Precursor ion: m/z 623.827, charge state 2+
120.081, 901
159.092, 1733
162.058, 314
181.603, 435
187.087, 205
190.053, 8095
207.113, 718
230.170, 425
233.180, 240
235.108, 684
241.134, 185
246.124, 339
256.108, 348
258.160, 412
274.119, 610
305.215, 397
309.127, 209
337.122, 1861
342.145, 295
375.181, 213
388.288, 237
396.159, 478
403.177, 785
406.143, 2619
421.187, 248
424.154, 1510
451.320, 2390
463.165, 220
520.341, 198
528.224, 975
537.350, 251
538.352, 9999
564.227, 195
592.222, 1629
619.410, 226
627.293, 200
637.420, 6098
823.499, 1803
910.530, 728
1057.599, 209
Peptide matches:
  [+42.0106]-M[+15.9949]FSWVSK[+304.2071], very high
Modified residues: acetylation on the N-terminus, oxidation on M1 and a TMTpro tag on K7 | Calculated monoisotopic mass: 1245.6388 Da | Explained intensity: 91% | Backbone bonds with an ion: 6 of 6 | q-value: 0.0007 | Observed mass: 1245.639 Da | Order not shown by the fragments: none
Marked peaks: immonium F at 120.081; immonium W at 159.092; a1 at 162.058; b1 at 190.053; internal FS-CO at 207.113; internal FS at 235.108; internal SW-CO at 246.124; internal SW-H2O at 256.108; internal SW at 274.119; intact tag at 305.215; a2 at 309.127; b2 at 337.122; a3 at 396.159; internal FSW-H2O at 403.177; b3-H2O at 406.143; internal FSW at 421.187; b3 at 424.154; y1 at 451.320; y2-H2O at 520.341; y2 at 538.352; b4-H2O at 592.222; y3-H2O at 619.410; y3 at 637.420; y4 at 823.499; y5 at 910.530; y6 at 1057.599

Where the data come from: Sampled organism(s): Mus musculus. Conditions of this sample: multiplex: pooled TMTpro-16plex channels of mixed experimental conditions. The sample was digested using trypsin. MS instrument: Orbitrap Eclipse | fragmentation: HCD.